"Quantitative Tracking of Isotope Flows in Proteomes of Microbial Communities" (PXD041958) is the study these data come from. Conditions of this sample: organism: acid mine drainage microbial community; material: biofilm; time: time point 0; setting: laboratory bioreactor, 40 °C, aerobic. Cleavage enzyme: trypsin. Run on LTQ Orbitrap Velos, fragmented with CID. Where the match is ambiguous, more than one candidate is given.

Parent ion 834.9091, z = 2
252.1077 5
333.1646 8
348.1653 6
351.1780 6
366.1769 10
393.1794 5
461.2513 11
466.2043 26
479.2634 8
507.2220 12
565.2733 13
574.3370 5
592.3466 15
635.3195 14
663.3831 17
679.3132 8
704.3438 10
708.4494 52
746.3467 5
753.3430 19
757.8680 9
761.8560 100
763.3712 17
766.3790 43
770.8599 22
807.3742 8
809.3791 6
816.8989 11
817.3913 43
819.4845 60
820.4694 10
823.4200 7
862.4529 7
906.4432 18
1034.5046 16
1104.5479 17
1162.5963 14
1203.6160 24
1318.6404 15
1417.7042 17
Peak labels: y3 393.1794, y4 507.2220, y5 635.3195, y6 763.3712, y7 862.4529, y9 1104.5479, y10 1203.6160, y11 1318.6404, y12 1417.7042, y13^2 766.3790, b2 252.1077, b3 351.1780, b4 466.2043, b5 565.2733, b6 679.3132, b7 807.3742, b8 906.4432, b9 1034.5046, b10 1162.5963, b12^2 704.3438, b13^2 761.8560, y6-NH3 746.3467, y13-NH3^2 757.8680, b3-H2O 333.1646, b13-NH3^2 753.3430
Leading candidate: HNVDVNQVQKNMDK [99%]
Theoretical neutral mass: 1667.8050 Da; Precursor error: -0.8 ppm; Share of listed intensity explained: 61%; Bond coverage: 13 of 13; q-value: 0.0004; Precursor neutral mass: 1667.804 Da; Order taken from the database: none